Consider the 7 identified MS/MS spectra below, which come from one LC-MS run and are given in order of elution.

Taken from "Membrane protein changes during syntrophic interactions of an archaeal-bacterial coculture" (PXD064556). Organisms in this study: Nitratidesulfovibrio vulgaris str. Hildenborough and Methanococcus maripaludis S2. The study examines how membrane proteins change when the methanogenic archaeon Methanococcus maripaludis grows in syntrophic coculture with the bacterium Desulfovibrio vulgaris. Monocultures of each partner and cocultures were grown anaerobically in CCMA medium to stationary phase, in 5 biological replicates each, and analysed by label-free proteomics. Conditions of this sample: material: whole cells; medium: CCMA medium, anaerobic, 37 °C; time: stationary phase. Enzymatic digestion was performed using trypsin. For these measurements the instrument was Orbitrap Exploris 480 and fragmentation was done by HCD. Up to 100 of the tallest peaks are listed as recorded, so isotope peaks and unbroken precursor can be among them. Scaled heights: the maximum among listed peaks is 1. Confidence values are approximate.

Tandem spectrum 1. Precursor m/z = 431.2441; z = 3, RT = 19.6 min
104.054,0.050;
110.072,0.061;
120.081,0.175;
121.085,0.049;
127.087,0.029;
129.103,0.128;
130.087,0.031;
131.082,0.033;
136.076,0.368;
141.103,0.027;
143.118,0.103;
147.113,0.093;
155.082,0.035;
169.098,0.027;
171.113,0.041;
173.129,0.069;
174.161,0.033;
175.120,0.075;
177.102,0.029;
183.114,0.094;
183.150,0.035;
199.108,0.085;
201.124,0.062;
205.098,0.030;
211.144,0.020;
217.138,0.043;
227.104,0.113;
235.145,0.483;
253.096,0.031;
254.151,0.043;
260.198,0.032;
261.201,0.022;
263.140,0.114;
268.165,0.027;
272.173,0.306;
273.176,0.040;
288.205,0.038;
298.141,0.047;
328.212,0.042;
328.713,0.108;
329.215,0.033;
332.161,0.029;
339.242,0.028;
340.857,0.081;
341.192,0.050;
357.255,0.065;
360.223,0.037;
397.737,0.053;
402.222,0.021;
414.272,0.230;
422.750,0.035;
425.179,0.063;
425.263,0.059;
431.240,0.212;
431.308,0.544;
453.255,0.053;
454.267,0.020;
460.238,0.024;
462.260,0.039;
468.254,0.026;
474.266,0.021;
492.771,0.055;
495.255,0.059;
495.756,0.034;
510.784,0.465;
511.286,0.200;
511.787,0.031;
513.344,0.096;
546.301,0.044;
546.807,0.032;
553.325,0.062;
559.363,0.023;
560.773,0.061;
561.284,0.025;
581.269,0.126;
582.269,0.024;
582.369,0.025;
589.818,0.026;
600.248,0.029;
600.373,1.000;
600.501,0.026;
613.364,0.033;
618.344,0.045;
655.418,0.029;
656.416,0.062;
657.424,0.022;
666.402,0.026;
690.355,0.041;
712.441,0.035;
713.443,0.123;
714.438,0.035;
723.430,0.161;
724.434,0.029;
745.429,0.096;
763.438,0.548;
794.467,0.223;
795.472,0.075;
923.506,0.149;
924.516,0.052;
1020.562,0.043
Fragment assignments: 110.072 immonium H, 173.129 a_2, 175.120 y_1, 183.114 b_2-H2O, 201.124 b_2, 254.151 b_3-H2O, 288.205 y_2, 298.141 internal APE, 340.857 y_9³⁺, 341.192 y_9³⁺ 13C, 397.737 y_7²⁺, 425.263 y_3, 453.255 y_8-H2O²⁺, 462.260 y_8²⁺, 510.784 y_9²⁺, 511.286 y_9²⁺ 13C, 511.787 y_9²⁺ 13C2, 546.301 y_10²⁺, 546.807 y_10²⁺ 13C, 553.325 y_4, 589.818 y_11²⁺, 666.402 y_5, 723.430 y_6, 724.434 y_6 13C, 794.467 y_7, 795.472 y_7 13C, 923.506 y_8, 924.516 y_8 13C, 1020.562 y_9
Match: LSAPEAGLQHLR [secure]
Precursor mass error: +4.7 ppm | Protein: Replication-associated recombination protein A (DVU_1686, Q72BF0)
Likely interfering peptide: VYSVGPLK [z=2] - 147.113 y_1, 260.198 y_2, 263.140 b_2, 414.272 y_4, 513.344 y_5, 600.373 y_6, 763.438 y_7

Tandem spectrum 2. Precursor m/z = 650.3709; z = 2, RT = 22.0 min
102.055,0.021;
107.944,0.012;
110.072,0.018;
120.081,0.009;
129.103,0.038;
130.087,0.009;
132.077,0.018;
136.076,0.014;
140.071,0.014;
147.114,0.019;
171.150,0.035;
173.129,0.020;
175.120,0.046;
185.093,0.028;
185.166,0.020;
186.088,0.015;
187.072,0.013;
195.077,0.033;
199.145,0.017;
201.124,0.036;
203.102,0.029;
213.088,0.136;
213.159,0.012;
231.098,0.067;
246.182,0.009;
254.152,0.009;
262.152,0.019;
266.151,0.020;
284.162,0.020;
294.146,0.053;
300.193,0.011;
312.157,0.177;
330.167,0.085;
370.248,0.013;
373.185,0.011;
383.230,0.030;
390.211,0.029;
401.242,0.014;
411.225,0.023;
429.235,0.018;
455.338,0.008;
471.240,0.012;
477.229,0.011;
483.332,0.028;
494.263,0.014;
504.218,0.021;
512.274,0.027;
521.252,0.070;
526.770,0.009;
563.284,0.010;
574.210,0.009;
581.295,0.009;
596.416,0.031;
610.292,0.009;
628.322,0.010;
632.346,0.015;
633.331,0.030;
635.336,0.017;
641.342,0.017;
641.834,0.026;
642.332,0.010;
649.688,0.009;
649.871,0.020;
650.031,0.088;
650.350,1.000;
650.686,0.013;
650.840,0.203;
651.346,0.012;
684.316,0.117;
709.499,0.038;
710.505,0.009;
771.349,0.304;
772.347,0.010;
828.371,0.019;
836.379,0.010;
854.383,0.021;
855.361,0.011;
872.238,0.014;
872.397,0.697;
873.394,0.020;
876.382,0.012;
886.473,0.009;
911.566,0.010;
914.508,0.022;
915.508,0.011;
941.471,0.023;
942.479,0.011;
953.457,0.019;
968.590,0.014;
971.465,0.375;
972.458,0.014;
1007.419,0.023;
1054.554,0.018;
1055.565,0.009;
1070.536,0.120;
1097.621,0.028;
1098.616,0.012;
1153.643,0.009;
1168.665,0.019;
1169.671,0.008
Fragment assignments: 102.055 immonium E, 129.103 y_1-H2O, 130.087 y_1-NH3, 147.114 y_1, 186.088 b_2, 246.182 y_2, 471.240 b_8²⁺, 941.471 b_8, 942.479 b_8 13C, 1054.554 b_9, 1055.565 b_9 13C, 1097.621 y_9-NH3, 1098.616 y_9-NH3 13C, 1153.643 b_10
Match: QGDREIIEIVK [probable]
Precursor mass error: +6.0 ppm | Protein: 3-phosphoshikimate 1-carboxyvinyltransferase (aroA, Q6LXY8)
Likely interfering peptide: ETVVTSYMQSR [z=2] - 175.120 y_1, 231.098 b_2, 262.152 y_2, 330.167 b_3, 390.211 y_3, 429.235 b_4, 521.252 y_4, 684.316 y_5, 771.349 y_6, 872.397 y_7, 971.465 y_8, 1070.536 y_9

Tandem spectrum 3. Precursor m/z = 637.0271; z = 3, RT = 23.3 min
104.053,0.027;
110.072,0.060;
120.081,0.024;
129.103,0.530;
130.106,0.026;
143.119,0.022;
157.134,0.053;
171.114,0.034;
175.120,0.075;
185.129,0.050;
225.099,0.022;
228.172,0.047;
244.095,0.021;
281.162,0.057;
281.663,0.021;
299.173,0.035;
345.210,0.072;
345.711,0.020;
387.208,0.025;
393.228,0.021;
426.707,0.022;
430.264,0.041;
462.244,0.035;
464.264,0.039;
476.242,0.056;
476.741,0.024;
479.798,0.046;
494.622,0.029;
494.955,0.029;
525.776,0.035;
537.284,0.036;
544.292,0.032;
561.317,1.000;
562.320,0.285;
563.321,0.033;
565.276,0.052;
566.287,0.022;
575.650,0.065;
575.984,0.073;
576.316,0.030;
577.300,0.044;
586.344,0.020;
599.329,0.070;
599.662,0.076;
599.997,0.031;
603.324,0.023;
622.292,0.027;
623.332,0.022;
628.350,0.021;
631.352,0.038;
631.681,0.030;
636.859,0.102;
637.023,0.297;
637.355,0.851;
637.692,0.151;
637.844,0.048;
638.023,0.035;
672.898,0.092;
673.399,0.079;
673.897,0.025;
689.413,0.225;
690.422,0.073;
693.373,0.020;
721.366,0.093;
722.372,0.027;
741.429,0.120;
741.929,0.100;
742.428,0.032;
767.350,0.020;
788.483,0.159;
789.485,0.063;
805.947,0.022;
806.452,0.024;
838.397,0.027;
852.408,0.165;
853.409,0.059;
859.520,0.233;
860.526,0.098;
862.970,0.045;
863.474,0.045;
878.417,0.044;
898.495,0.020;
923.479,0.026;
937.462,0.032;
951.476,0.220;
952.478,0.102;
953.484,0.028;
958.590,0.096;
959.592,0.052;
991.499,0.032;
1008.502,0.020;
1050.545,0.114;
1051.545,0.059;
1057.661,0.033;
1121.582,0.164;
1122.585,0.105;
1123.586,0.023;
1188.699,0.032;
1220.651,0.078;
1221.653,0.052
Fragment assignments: 104.053 immonium M, 110.072 immonium H, 120.081 immonium F, 143.119 internal VA-CO, 157.134 a_2, 171.114 internal VA, 175.120 y_1, 185.129 b_2, 228.172 internal VK, 244.095 internal NE, 281.162 y_5²⁺, 281.663 y_5²⁺ 13C, 299.173 b_3, 345.210 y_6²⁺, 345.711 y_6²⁺ 13C, 387.208 internal GVMV, 393.228 y_3, 426.707 b_8²⁺, 430.264 y_8²⁺, 464.264 y_4, 476.242 b_9²⁺, 476.741 b_9²⁺ 13C, 479.798 y_9²⁺, 525.776 b_10²⁺, 537.284 a_5, 544.292 y_5-NH3, 561.317 y_5, 562.320 y_5 13C, 563.321 y_5 13C2, 565.276 b_5, 575.650 y_16³⁺, 575.984 y_16³⁺ 13C, 576.316 y_16³⁺ 13C2, 586.344 y_11-NH3²⁺, 599.329 y_17³⁺, 599.662 y_17³⁺ 13C, 599.997 y_17³⁺ 13C2, 622.292 b_6, 631.352 p-NH3³⁺, 631.681 p-NH3³⁺ 13C, 637.023 p³⁺, 672.898 y_13²⁺, 673.399 y_13²⁺ 13C, 673.897 y_13²⁺ 13C2, 689.413 y_6, 690.422 y_6 13C, 693.373 a_7, 721.366 b_7, 722.372 b_7 13C, 741.429 y_14²⁺, 741.929 y_14²⁺ 13C, 742.428 y_14²⁺ 13C2, 788.483 y_7, 789.485 y_7 13C, 805.947 y_15²⁺, 806.452 y_15²⁺ 13C, 852.408 b_8, 853.409 b_8 13C, 859.520 y_8, 860.526 y_8 13C, 862.970 y_16²⁺, 863.474 y_16²⁺ 13C, 898.495 y_17²⁺, 923.479 a_9, 951.476 b_9, 952.478 b_9 13C, 953.484 b_9 13C2, 958.590 y_9, 959.592 y_9 13C, 1050.545 b_10, 1051.545 b_10 13C, 1057.661 y_10, 1121.582 b_11, 1122.585 b_11 13C, 1123.586 b_11 13C2, 1188.699 y_11, 1220.651 b_12, 1221.653 b_12 13C
Match: LANEHGVMVVAVKPAAFR [secure]
Precursor mass error: +10.0 ppm | Protein: Potassium uptake protein TrkA, putative (DVU_0412, Q72F06)

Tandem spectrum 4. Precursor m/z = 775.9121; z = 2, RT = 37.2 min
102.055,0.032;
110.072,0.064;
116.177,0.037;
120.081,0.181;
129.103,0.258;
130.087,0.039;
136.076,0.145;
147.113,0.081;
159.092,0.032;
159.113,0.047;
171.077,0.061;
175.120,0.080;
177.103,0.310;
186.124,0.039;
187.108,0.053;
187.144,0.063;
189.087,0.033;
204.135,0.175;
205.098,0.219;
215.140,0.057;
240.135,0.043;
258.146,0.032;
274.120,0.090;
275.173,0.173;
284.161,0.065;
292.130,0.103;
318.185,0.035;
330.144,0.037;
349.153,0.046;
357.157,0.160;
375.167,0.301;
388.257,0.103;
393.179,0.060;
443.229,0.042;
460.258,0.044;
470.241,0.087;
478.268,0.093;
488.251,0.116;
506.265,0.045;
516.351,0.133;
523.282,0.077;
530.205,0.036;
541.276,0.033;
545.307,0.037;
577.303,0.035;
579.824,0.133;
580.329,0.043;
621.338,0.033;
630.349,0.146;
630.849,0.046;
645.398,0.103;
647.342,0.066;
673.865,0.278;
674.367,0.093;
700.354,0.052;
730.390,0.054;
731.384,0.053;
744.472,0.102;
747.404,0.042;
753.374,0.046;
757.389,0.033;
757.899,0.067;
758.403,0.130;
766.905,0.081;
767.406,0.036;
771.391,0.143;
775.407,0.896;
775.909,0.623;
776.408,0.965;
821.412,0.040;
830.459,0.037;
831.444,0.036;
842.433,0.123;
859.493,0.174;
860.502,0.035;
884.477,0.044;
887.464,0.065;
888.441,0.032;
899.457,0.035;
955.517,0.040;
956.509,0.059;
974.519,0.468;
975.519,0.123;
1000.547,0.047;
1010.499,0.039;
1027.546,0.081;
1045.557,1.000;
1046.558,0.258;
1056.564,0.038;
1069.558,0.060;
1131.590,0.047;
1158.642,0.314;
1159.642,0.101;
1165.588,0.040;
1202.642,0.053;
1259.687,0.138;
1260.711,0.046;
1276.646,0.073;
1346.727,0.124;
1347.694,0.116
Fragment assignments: 102.055 immonium E, 120.081 immonium F, 129.103 y_1-H2O, 130.087 y_1-NH3, 147.113 y_1, 171.077 internal ST-H2O, 177.103 a_2, 186.124 y_2-H2O, 187.108 y_2-NH3, 187.144 internal TL-CO, 189.087 internal ST, 204.135 y_2, 205.098 b_2, 215.140 internal TL, 258.146 y_3-NH3, 274.120 b_3-H2O, 275.173 y_3, 292.130 b_3, 375.167 b_4-H2O, 388.257 y_4, 393.179 b_4, 478.268 a_5, 488.251 b_5-H2O, 506.265 b_5, 516.351 y_5, 523.282 y_10²⁺, 577.303 b_6, 579.824 y_11²⁺, 580.329 y_11²⁺ 13C, 621.338 y_12-H2O²⁺, 630.349 y_12²⁺, 630.849 y_12²⁺ 13C, 645.398 y_6, 673.865 y_13²⁺, 674.367 y_13²⁺ 13C, 744.472 y_7, 747.404 y_14²⁺, 766.905 p-H2O²⁺, 767.406 p-H2O²⁺ 13C, 775.909 p²⁺, 776.408 p²⁺ 13C, 859.493 y_8, 860.502 y_8 13C, 956.509 y_9-H2O, 974.519 y_9, 975.519 y_9 13C, 1027.546 y_10-H2O, 1045.557 y_10, 1046.558 y_10 13C, 1158.642 y_11, 1159.642 y_11 13C, 1259.687 y_12, 1276.646 b_12, 1346.727 y_13, 1347.694 b_13
Match: GFSTLADDVEKLAGK [secure]
Precursor mass error: +7.0 ppm | Protein: Arginine N-succinyltransferase, beta subunit, putative (DVU_1592, Q72BP2)

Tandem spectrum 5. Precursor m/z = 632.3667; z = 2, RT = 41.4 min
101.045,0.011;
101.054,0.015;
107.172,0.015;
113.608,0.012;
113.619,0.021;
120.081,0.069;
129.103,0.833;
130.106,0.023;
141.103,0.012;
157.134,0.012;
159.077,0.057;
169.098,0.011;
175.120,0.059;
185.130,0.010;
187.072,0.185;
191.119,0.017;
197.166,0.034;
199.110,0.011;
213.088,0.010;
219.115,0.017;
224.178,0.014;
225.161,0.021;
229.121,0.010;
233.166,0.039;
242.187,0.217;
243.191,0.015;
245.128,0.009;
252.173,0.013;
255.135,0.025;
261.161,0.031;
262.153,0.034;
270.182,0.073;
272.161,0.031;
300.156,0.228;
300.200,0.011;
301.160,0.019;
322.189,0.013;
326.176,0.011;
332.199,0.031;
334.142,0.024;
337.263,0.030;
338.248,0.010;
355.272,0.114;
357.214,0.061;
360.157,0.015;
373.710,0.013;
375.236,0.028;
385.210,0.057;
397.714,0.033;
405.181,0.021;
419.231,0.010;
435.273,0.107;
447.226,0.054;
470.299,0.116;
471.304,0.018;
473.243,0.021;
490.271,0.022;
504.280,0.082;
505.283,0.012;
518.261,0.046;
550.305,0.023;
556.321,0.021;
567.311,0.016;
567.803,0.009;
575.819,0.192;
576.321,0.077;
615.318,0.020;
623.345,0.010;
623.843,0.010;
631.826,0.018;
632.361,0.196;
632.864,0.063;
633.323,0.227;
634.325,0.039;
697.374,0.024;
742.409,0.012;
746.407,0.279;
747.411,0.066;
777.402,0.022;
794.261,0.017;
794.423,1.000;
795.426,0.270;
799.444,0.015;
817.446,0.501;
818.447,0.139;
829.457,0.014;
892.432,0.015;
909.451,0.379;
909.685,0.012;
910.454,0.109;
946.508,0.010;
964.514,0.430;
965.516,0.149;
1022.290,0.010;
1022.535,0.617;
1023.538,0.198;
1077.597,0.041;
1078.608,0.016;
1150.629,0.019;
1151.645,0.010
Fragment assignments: 120.081 immonium F, 175.120 y_1, 213.088 internal DP, 224.178 b_2-H2O, 225.161 b_2-NH3, 229.121 internal ID, 233.166 internal LF-CO, 242.187 b_2, 243.191 b_2 13C, 245.128 internal PF, 261.161 internal LF, 322.189 y_2, 337.263 b_3-H2O, 338.248 b_3-NH3, 355.272 b_3, 357.214 internal KID, 360.157 internal DPF, 397.714 y_6²⁺, 435.273 y_3, 470.299 b_4, 471.304 b_4 13C, 473.243 internal IDPF, 550.305 y_4, 567.311 y_9-NH3²⁺, 575.819 y_9²⁺, 576.321 y_9²⁺ 13C, 623.843 p-NH3²⁺, 632.361 p²⁺, 632.864 p²⁺ 13C, 697.374 y_5, 777.402 y_6-NH3, 794.423 y_6, 795.426 y_6 13C, 892.432 y_7-NH3, 909.451 y_7, 910.454 y_7 13C, 1022.535 y_8, 1023.538 y_8 13C, 1150.629 y_9
Match: LKIDPFDLFR [probable]
Precursor mass error: +13.1 ppm | Protein: 3-octaprenyl-4-hydroxybenzoate carboxy-lyase family protein (DVU_2320, Q729N0)
Likely interfering peptide: DALFAIEELSR [z=2] - 187.072 b_2, 262.153 y_2, 300.156 b_3, 375.236 y_3, 447.226 b_4, 504.280 y_4, 518.261 b_5, 633.323 y_5, 746.407 y_6, 817.446 y_7, 964.514 y_8, 1077.597 y_9

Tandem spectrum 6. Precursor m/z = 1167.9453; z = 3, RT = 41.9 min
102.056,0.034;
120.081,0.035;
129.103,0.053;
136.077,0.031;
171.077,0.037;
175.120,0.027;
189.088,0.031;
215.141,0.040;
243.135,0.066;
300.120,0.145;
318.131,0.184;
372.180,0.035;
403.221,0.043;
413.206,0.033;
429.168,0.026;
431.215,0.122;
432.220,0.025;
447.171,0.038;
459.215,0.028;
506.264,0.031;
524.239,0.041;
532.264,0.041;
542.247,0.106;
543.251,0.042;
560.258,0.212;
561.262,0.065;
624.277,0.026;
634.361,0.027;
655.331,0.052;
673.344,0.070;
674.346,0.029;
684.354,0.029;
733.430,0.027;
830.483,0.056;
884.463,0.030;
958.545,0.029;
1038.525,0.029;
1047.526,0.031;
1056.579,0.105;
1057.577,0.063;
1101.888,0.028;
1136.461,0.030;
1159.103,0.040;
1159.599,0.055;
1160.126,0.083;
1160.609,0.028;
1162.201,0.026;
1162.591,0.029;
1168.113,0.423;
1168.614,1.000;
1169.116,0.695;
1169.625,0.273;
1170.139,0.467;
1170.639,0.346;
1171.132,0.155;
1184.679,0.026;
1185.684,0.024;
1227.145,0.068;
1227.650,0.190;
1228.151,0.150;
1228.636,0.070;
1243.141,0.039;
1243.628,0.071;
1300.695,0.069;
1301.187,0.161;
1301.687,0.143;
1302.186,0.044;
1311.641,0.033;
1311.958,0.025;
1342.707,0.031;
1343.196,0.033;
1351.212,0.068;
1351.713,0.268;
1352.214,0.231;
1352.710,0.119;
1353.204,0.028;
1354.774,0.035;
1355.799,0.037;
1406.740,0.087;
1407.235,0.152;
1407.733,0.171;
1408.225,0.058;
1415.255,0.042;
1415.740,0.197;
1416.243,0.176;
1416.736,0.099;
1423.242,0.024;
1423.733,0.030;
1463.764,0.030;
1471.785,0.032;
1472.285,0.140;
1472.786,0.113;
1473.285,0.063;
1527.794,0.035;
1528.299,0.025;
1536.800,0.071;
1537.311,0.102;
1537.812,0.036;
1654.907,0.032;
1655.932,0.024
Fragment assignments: 102.056 immonium E, 120.081 immonium F, 129.103 y_1-H2O, 136.077 immonium Y, 171.077 b_2-H2O, 189.088 b_2, 300.120 b_3-H2O, 318.131 b_3, 372.180 internal EIE, 403.221 a_4, 413.206 b_4-H2O, 431.215 b_4, 432.220 b_4 13C, 506.264 y_4, 532.264 a_5, 542.247 b_5-H2O, 543.251 b_5-H2O 13C, 560.258 b_5, 561.262 b_5 13C, 634.361 y_5, 655.331 b_6-H2O, 673.344 b_6, 674.346 b_6 13C, 733.430 y_6, 830.483 y_7, 1056.579 y_9, 1057.577 y_9 13C, 1184.679 y_10, 1185.684 y_10 13C, 1227.145 y_21²⁺, 1227.650 y_21²⁺ 13C, 1228.151 y_21²⁺ 13C2, 1300.695 y_22²⁺, 1301.187 y_22²⁺ 13C, 1301.687 y_22²⁺ 13C2, 1302.186 y_22²⁺ 13C3, 1342.707 y_23-NH3²⁺, 1351.212 y_23²⁺, 1354.774 y_12, 1406.740 y_24-NH3²⁺, 1407.235 y_24-NH3²⁺ 13C, 1407.733 y_24-NH3²⁺ 13C2, 1408.225 y_24-NH3²⁺ 13C3, 1415.255 y_24²⁺, 1471.785 y_25²⁺, 1527.794 y_26-NH3²⁺, 1528.299 y_26-NH3²⁺ 13C, 1654.907 y_15
Match: TSEIEIQTFDPYYFITAQGLKPEPVKMEVK [secure]
Precursor mass error: +10.0 ppm | Protein: endopeptidase La (DVU_1472, Q72C12)

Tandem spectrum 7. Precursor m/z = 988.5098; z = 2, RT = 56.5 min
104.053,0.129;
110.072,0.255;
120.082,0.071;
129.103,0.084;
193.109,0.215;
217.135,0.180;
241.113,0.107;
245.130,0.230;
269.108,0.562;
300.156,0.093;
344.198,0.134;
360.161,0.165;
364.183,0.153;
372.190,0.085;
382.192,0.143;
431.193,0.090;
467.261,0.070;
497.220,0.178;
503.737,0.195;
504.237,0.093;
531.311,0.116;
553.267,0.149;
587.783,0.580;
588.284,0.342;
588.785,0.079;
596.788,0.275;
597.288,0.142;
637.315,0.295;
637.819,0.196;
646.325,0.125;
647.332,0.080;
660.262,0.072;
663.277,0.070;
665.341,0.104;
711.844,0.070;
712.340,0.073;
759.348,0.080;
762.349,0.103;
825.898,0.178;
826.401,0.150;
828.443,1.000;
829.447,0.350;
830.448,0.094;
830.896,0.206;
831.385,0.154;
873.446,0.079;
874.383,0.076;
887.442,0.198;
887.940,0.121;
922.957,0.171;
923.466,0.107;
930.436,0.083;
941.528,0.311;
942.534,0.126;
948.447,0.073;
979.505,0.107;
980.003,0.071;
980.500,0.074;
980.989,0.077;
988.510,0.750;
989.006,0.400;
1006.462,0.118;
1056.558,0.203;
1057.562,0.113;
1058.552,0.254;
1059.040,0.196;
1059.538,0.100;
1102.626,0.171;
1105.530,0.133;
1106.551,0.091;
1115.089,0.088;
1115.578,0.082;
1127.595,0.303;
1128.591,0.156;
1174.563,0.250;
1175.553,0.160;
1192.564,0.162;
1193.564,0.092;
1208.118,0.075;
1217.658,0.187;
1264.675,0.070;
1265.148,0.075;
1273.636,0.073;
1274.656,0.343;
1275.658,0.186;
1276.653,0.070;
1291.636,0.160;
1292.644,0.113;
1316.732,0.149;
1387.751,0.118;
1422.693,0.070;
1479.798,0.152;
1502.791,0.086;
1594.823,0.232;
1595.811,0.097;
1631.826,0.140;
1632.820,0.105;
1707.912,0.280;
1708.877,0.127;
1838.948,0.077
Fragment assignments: 104.053 immonium M, 110.072 immonium H, 241.113 a_2, 269.108 b_2, 360.161 internal MID, 364.183 b_3-H2O, 382.192 b_3, 497.220 b_4, 759.348 b_6, 830.896 b_14²⁺, 874.383 b_7, 887.442 b_15²⁺, 887.940 b_15²⁺ 13C, 922.957 b_16²⁺, 923.466 b_16²⁺ 13C, 979.505 p-H2O²⁺, 980.003 p-H2O²⁺ 13C, 980.500 p-H2O²⁺ 13C2, 988.510 p²⁺, 989.006 p²⁺ 13C, 1102.626 y_10, 1217.658 y_11, 1316.732 y_12, 1479.798 y_13, 1594.823 y_14, 1707.912 y_15, 1838.948 y_16
Match: HMIDYVDTMLRDLGIAI [secure]
Precursor mass error: +7.3 ppm | Protein: Uncharacterized protein (DVU_1460, Q72C24)
Likely interfering peptide: PFVPHSPEDVSVMLDAIGVNTIEDLFADIPAEMRPK [z=4] - 245.130 b_2, 344.198 b_3, 531.311 y_4, 665.341 b_6, 828.443 y_7, 941.528 y_8, 1006.462 b_9, 1056.558 y_9, 1105.530 b_10, 1127.595 y_10, 1192.564 b_11, 1274.656 y_11, 1291.636 b_12, 1387.751 y_12